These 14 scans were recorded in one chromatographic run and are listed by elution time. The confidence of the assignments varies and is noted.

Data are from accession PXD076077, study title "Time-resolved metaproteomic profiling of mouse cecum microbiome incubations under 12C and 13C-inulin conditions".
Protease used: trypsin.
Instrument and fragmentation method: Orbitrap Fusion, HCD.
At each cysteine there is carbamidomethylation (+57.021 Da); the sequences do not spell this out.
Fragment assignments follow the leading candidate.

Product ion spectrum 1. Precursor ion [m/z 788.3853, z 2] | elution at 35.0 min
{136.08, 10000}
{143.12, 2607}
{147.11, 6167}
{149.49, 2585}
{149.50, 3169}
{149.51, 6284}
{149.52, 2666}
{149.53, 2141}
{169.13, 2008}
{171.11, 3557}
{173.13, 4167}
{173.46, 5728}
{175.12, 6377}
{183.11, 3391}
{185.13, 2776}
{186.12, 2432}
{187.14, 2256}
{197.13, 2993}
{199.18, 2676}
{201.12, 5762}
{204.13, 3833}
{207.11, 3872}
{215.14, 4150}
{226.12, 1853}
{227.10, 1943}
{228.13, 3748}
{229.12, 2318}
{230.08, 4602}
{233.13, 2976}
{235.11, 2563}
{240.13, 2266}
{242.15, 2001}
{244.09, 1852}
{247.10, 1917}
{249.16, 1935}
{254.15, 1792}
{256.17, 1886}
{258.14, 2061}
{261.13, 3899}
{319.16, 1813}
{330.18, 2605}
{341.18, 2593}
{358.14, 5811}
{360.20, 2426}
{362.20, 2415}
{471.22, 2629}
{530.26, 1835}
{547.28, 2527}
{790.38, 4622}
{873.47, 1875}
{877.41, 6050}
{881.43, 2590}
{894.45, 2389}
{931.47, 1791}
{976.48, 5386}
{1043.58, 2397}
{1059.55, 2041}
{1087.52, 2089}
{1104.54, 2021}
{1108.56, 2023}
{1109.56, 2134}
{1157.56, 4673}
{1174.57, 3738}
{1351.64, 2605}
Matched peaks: 147.11 (y1+), 362.20 (y3+), 547.28 (y5+), 790.38 (y7+), 877.41 (y8+), 976.48 (y9+), 1104.54 (y10+), 230.08 (b2+), 358.14 (b3+), 471.22 (b4+), 530.26 (y5-NH3+), 1087.52 (y10-NH3+)
Call: DNQLQVSGWNATNK at M+1 - 99%
Share of listed intensity explained: 23%
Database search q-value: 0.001

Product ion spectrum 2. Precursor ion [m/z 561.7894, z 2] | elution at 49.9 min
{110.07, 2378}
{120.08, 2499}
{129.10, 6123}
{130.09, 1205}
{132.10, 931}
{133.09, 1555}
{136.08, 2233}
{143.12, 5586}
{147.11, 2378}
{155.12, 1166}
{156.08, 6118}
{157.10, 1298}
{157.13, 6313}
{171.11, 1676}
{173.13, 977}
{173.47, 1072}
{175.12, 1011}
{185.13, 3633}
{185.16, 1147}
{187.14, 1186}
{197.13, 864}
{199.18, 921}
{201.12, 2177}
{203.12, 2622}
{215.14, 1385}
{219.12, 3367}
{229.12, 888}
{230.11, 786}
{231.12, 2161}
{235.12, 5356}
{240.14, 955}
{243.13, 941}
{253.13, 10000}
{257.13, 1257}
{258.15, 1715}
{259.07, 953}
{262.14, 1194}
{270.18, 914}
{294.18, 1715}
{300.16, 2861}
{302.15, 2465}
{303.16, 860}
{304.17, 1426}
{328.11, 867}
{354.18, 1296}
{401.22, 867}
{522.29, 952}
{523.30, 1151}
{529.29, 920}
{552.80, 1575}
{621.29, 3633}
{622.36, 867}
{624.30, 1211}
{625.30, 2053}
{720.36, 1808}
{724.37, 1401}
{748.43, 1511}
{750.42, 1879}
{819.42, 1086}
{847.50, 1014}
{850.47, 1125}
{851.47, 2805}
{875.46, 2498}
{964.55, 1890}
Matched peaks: 147.11 (y1+), 294.18 (y2+), 621.29 (y5+), 720.36 (y6+), 819.42 (y7+), 171.11 (b2+), 302.15 (b3+), 401.22 (b4+), 129.10 (y1-H2O+), 130.09 (y1-NH3+), 143.12 (a2+), 120.08 (imm. F)
Call: GIMVVPDDFK at M+2 - 90%
Share of listed intensity explained: 24%
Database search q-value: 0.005

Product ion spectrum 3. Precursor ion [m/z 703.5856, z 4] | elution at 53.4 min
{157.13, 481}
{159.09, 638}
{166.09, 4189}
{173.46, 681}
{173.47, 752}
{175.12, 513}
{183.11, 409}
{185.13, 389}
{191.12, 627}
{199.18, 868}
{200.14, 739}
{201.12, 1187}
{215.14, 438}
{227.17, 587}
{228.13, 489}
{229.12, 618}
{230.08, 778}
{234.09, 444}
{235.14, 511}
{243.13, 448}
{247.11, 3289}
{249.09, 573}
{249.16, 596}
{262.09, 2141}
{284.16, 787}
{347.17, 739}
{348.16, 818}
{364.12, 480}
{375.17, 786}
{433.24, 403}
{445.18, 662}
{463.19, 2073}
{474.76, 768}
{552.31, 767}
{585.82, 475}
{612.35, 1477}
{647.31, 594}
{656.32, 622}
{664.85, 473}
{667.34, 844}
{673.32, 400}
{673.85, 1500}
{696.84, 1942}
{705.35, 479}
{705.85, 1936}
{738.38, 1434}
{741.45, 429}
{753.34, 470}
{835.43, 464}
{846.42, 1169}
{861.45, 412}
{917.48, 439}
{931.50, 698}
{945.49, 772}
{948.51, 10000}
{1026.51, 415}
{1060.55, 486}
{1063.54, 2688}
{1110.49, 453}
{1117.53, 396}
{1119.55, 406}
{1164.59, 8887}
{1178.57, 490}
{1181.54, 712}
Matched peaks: 612.35 (y5+), 931.50 (y8+), 1060.55 (y9+), 1117.53 (y20++), 262.09 (b2+), 375.17 (b3+), 234.09 (a2+), 347.17 (a3+)
Call: TCLAEGEGCLSVDKDIEGYVPRPDK at M+3 - 75%; none of these - 25%

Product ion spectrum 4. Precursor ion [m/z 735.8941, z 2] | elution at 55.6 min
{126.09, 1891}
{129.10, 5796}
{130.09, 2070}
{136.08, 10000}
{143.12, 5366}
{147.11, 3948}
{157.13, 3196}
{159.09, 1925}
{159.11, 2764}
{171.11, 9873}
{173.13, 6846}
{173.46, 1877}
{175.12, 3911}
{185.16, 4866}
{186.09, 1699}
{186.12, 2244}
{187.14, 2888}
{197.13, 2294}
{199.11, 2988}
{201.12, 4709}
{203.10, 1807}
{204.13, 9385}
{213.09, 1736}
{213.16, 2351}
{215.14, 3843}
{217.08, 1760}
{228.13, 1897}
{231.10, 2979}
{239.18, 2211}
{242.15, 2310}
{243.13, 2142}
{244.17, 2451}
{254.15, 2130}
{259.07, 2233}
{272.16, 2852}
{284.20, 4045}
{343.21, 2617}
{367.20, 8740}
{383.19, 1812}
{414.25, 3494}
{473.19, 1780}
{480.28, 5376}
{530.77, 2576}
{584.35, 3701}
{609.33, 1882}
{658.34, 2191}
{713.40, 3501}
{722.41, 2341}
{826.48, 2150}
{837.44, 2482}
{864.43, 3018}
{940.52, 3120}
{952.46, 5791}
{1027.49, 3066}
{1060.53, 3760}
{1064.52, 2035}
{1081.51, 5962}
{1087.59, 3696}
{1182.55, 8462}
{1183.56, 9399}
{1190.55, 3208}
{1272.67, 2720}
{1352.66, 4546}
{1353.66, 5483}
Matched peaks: 147.11 (y1+), 204.13 (y2+), 1060.53 (y10+), 530.77 (y10++), 213.16 (b2+), 129.10 (y1-H2O+), 130.09 (y1-NH3+), 186.12 (y2-H2O+), 185.16 (a2+)
Call: VLPTPMMNVINGGK - 70%; none of these - 30%

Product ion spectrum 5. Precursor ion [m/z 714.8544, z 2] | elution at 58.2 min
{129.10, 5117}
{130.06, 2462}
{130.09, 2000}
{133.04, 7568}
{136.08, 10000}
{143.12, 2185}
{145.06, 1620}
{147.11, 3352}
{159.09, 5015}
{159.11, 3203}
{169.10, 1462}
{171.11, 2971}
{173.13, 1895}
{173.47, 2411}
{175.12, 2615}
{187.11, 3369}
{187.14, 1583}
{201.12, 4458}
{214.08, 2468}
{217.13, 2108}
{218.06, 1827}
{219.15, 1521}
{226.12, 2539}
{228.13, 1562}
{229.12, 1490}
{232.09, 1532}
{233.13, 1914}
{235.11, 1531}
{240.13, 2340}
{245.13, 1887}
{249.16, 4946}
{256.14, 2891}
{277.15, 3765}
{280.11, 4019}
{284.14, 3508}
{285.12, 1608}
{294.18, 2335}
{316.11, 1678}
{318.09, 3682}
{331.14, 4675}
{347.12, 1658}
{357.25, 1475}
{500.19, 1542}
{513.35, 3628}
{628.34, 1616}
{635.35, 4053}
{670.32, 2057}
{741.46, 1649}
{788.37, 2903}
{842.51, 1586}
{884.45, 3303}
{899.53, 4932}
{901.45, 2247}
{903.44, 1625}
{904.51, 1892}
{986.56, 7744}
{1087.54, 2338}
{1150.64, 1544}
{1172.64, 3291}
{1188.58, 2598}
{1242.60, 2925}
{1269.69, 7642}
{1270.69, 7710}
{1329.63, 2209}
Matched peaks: 294.18 (y2+), 670.32 (y5+), 884.45 (y7+), 1242.60 (y11+), 1329.63 (y12+), 187.11 (b2+), 277.15 (y2-NH3+), 169.10 (b2-H2O+), 226.12 (b3-H2O+), 159.11 (a2+)
Call: VSGSDVTLNFDKF - 85%; none of these - 15%
Share of listed intensity explained: 14%
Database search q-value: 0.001

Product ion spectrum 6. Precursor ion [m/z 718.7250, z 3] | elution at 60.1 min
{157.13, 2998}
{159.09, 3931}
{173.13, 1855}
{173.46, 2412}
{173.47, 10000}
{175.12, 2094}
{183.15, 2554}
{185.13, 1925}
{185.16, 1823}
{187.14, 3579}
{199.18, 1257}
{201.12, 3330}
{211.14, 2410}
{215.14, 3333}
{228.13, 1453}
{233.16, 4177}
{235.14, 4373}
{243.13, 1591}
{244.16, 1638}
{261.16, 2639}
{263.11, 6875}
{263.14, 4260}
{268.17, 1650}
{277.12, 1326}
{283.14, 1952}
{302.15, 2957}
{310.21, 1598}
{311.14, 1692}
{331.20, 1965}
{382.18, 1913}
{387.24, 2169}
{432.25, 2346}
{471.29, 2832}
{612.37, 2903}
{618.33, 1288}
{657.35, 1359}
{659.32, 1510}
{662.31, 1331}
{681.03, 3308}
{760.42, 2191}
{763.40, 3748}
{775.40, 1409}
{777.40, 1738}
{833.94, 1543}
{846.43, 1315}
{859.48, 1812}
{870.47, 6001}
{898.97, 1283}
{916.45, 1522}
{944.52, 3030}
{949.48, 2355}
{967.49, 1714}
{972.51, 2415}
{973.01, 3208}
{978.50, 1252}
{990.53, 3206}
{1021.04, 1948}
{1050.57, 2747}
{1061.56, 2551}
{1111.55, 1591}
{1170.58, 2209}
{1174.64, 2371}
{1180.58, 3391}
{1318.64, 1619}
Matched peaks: -
Call: unknown

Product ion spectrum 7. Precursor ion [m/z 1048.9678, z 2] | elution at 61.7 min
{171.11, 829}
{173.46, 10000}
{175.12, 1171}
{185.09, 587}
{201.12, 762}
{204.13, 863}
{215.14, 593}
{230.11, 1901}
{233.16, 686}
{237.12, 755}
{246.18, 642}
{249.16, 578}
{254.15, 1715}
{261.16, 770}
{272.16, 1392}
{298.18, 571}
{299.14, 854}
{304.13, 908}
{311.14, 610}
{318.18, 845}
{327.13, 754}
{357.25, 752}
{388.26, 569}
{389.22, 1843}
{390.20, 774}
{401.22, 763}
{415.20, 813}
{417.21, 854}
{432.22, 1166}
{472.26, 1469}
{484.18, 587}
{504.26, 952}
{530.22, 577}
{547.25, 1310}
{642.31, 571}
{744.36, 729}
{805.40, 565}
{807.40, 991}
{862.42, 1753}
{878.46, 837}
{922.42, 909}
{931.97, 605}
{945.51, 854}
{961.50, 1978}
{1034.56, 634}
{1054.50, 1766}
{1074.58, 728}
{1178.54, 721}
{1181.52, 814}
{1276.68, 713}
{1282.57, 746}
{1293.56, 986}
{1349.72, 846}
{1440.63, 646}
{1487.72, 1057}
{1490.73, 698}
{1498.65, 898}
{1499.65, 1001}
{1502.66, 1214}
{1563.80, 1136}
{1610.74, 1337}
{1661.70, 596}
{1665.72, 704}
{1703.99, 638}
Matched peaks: 204.13 (y2+), 318.18 (y3+), 432.22 (y4+), 547.25 (y5+), 807.40 (y7+), 922.42 (y8+), 1181.52 (y11+), 1282.57 (y12+), 1498.65 (y14+), 1661.70 (y15+), 171.11 (b2+), 272.16 (b3+), 415.20 (y4-NH3+), 530.22 (y5-NH3+), 254.15 (b3-H2O+), 417.21 (b4-H2O+), 1499.65 (y14+ isotope)
Call: LGTYYTDTMGADFLDNNGK at M+1 - 99%
Share of listed intensity explained: 24%
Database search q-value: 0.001

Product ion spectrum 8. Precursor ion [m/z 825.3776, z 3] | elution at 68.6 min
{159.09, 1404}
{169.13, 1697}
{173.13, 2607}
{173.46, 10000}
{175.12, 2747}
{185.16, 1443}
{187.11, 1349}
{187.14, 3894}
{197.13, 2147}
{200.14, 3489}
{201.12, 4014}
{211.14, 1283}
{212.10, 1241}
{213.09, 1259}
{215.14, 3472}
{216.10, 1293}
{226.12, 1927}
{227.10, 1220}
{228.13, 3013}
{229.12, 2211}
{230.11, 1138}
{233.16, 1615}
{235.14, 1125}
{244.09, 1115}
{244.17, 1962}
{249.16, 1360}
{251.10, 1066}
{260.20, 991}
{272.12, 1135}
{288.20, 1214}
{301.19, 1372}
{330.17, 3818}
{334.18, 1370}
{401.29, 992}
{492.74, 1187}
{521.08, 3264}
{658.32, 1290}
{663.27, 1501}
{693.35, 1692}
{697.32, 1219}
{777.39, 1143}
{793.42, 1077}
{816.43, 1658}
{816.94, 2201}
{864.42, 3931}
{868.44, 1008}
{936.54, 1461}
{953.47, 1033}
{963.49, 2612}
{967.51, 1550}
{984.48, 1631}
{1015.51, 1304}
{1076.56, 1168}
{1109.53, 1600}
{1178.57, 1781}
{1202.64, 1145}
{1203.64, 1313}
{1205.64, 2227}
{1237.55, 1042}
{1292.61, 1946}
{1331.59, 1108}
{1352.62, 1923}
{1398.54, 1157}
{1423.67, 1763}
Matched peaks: 244.17 (y2+), 693.35 (y6+), 1109.53 (y10+), 1352.62 (y12+), 201.12 (b2+), 173.13 (a2+)
Call: SLCAACVYPVNEGMEVFTNSPK at M+1 - 65%; none of these - 35%

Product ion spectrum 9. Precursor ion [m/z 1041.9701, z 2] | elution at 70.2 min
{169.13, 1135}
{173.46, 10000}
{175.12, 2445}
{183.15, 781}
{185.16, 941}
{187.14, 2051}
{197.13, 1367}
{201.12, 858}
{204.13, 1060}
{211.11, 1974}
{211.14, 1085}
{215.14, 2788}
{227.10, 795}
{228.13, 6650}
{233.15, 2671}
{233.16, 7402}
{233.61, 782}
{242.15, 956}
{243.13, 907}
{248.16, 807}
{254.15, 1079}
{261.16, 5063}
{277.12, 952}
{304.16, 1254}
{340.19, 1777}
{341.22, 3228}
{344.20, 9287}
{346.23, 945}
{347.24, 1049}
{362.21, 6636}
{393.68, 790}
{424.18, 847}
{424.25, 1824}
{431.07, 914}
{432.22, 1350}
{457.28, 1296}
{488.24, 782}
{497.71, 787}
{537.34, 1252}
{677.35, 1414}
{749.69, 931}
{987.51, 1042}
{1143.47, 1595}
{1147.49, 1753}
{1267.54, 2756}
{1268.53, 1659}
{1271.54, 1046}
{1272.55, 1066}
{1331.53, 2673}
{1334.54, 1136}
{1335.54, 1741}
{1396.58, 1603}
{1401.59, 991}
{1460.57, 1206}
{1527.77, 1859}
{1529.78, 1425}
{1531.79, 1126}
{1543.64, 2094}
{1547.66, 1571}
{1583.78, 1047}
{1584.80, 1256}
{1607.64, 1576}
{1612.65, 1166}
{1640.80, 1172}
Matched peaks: 175.12 (y1+), 304.16 (y2+), 432.22 (y3+), 1143.47 (y9+), 1331.53 (y11+), 1460.57 (y12+), 1607.64 (y13+), 261.16 (b2+), 362.21 (b3+), 1396.58 (y12-CH4SO+), 1543.64 (y13-CH4SO+), 344.20 (b3-H2O+), 457.28 (b4-H2O+), 233.16 (a2+)
Call: FITIFEGMTDNAYM(ox)QER at M+1 - 95%
Share of listed intensity explained: 36%
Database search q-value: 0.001

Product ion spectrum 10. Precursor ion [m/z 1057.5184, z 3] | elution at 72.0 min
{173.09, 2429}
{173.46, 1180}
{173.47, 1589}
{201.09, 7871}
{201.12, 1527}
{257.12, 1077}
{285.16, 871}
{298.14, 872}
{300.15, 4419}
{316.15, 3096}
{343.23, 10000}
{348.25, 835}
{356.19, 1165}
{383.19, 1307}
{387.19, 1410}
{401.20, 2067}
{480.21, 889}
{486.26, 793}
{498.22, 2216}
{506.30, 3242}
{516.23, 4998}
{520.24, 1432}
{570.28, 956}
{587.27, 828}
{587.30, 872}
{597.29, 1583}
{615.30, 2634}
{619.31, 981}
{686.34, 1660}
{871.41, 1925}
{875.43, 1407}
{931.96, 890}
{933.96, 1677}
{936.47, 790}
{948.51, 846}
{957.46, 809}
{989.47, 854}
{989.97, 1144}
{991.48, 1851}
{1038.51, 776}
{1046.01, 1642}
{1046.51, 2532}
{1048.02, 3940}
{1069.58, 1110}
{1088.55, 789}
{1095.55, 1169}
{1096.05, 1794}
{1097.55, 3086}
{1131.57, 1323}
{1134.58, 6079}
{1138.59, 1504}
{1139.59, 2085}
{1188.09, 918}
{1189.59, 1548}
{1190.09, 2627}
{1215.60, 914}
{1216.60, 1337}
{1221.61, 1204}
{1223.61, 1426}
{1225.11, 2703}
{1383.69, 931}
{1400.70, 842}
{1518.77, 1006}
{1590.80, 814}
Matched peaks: 201.12 (b2+), 316.15 (b3+), 486.26 (b5+), 615.30 (b6+), 1131.57 (b11+), 298.14 (b3-H2O+), 597.29 (b6-H2O+), 587.30 (a6+)
Call: LSDVAEGKVTMDEFLAQLTDADLCCIVR at M+1 - 25%; SLEGEVASQVPNTLNEVTPEKLDM(ox)TNNPK - 5%; none of these - 70%

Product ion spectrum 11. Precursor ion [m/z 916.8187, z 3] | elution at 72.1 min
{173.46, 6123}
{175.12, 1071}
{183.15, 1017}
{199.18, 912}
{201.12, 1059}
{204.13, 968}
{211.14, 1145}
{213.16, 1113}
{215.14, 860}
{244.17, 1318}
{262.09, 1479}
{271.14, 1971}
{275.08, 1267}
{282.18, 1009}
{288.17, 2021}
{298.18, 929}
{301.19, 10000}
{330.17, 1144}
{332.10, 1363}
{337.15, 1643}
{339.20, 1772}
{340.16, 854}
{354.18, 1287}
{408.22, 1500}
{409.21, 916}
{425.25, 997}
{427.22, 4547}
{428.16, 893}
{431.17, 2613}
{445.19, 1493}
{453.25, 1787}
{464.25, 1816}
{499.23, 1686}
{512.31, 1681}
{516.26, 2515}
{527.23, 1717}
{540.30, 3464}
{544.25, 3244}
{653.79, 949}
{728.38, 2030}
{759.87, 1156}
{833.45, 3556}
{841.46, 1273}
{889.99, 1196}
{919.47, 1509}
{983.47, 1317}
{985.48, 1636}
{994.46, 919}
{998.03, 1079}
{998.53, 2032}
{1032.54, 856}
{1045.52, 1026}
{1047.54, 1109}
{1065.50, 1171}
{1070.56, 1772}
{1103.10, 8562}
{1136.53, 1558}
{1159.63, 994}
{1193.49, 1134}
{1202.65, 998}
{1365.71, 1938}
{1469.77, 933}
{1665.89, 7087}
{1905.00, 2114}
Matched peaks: -
Call: none found

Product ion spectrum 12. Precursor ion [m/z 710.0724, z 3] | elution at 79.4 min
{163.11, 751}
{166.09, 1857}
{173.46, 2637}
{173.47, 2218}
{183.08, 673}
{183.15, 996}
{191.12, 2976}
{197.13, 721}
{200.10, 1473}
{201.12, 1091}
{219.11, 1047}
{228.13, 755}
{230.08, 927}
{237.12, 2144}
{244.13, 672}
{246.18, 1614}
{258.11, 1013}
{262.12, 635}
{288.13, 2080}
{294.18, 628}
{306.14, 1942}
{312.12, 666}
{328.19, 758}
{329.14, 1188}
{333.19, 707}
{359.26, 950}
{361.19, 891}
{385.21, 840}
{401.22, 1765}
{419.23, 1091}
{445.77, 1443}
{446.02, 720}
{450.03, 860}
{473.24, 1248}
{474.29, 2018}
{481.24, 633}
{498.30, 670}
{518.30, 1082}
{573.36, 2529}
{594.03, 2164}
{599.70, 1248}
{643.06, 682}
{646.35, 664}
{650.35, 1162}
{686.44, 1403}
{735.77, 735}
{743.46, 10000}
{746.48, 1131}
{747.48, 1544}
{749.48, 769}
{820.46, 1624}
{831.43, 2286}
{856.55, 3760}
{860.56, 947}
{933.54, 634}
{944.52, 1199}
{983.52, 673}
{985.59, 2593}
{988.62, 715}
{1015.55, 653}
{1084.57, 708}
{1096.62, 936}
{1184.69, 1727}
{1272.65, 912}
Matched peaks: 246.18 (y2+), 359.26 (y3+), 474.29 (y4+), 573.36 (y5+), 686.44 (y6+), 743.46 (y7+), 856.55 (y8+), 985.59 (y9+), 1184.69 (y11+), 219.11 (b2+), 306.14 (b3+), 419.23 (b4+), 518.30 (b5+), 646.35 (b6+), 831.43 (b8+), 944.52 (b9+), 1015.55 (b10+), 1272.65 (b12+), 1096.62 (y10-NH3+), 288.13 (b3-H2O+), 401.22 (b4-H2O+), 191.12 (a2+), 200.10 (int AQ), 201.12 (int SL), 228.13 (int VQ), 258.11 (int QE), 328.19 (int IVD), 329.14 (int AQE), 385.21 (int GIVD)
Call: AFSLVQQGIAQELGIVDIVK - 99%
Share of listed intensity explained: 58%
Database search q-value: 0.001

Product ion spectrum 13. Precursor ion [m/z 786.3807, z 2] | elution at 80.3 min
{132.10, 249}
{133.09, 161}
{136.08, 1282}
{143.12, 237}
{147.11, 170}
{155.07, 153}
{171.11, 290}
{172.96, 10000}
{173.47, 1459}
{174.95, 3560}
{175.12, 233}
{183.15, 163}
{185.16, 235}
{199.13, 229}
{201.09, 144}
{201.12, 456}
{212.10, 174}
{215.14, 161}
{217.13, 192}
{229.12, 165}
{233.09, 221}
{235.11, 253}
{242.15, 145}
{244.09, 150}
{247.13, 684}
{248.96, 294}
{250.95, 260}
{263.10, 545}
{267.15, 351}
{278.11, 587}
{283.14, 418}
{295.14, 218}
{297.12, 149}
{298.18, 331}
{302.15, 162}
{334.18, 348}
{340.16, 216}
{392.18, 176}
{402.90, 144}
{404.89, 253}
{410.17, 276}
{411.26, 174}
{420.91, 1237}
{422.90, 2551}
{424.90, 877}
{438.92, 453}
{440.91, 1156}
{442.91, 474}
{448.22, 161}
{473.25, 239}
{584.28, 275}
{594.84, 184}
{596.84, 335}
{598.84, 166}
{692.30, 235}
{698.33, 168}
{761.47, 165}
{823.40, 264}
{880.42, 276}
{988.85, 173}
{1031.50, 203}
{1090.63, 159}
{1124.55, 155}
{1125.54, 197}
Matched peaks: 132.10 (y1+), 247.13 (y2+), 823.40 (y7+), 880.42 (y8+), 1124.55 (y10+), 171.11 (b2+), 334.18 (b3+), 448.22 (b4+), 229.12 (y2-H2O+), 143.12 (a2+), 136.08 (imm. Y)
Call: VAYNPFGPGQFFDL - 90%
Share of listed intensity explained: 11%
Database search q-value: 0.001

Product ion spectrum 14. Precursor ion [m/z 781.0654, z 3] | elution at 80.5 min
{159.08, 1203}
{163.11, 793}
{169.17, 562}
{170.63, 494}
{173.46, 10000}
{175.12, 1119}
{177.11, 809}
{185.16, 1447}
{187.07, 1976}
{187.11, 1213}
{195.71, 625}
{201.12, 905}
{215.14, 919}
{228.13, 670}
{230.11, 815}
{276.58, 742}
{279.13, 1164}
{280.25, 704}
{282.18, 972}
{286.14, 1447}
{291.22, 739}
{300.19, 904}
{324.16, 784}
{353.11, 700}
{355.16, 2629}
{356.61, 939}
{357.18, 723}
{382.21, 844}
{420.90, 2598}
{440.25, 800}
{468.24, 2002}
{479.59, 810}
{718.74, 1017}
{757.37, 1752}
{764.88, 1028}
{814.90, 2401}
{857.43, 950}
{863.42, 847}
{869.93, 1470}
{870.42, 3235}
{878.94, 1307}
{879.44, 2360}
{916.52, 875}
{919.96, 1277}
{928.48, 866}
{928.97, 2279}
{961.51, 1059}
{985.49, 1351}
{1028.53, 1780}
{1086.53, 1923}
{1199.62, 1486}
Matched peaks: 175.12 (y1+), 757.37 (y6+), 985.49 (y8+), 1086.53 (y9+), 1199.62 (y10+), 814.90 (y15++), 878.94 (y16++), 928.48 (y17++), 1028.53 (y19++), 286.14 (b3+), 869.93 (y16-H2O++), 870.42 (y16-NH3++), 919.96 (y17-NH3++), 355.16 (b4-H2O+), 468.24 (b5-H2O+), 282.18 (int SLV-H2O), 300.19 (int SLV), 879.44 (y16++ isotope)
Call: DGISLVQTAEGALTEVHSMLNR - 90%
Share of listed intensity explained: 42%
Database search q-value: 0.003